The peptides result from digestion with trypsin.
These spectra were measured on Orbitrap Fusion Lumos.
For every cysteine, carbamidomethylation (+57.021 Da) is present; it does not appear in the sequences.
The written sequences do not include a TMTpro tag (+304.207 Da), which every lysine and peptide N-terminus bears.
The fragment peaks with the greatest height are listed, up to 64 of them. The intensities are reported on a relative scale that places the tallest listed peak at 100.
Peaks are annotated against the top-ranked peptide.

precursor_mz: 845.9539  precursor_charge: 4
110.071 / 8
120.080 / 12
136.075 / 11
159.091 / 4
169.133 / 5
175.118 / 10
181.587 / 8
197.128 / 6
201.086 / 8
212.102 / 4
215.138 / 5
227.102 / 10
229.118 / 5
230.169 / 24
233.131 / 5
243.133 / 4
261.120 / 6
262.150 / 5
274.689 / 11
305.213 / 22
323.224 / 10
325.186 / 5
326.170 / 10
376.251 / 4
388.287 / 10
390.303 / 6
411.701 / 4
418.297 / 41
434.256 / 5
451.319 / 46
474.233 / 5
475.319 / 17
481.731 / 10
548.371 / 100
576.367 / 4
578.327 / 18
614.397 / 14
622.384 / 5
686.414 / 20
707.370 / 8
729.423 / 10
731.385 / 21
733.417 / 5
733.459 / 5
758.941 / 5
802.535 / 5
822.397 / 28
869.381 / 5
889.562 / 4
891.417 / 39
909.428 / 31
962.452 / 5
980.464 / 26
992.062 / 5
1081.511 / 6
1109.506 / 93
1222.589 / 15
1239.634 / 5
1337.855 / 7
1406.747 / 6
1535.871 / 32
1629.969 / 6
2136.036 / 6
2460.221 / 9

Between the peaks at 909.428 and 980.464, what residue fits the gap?
Peak-to-peak difference 71.036; matches alanine (A), residue mass 71.037.

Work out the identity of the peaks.
451.319 y1; 548.371 y2; 274.689 y2^2+; 758.941 y10^2+; 1629.969 y11; 418.297 b1; 578.327 b2; 707.370 b3; 822.397 b4; 909.428 b5; 980.464 b6; 1109.506 b7; 1222.589 b8; 2136.036 b16; 2460.221 b19; 1337.855 y9-CH4SO; 891.417 b5-H2O; 962.452 b6-H2O; 390.303 a1; 1081.511 a7; 201.086 internal AE; 215.138 internal EI-CO; 229.118 internal LD; 243.133 internal EI; 325.186 internal PLN; 305.213 intact tag

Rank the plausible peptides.
ICEDSAEILDSDVLDRPLNIM(+15.99)IPK (confident)